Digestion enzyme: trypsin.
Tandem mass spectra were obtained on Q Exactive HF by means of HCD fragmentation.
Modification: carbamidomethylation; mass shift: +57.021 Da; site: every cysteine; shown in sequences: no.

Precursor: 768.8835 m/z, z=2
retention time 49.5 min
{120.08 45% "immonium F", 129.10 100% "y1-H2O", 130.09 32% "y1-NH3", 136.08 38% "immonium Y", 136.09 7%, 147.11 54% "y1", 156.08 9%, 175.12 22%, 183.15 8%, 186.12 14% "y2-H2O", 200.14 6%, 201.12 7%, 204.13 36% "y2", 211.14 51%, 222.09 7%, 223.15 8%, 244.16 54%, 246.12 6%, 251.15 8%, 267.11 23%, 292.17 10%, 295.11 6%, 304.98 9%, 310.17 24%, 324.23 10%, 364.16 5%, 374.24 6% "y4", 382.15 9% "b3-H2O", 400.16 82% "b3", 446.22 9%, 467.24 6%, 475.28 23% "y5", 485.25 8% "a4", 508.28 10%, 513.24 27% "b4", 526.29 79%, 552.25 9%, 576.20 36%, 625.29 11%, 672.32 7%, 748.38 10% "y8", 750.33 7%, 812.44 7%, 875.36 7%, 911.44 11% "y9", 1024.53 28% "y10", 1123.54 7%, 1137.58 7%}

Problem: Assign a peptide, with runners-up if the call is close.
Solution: FDHILYTGN[Deamidated]TAVGK [95%]

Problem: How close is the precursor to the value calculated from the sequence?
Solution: Theory gives m/z 768.8883; the error is then -6.2 ppm.

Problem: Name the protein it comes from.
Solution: Aldehyde dehydrogenase family 3 member A2 (Aldh3a2, P47740), residues 178 to 191; the same sequence is also encoded elsewhere (other genes: 2).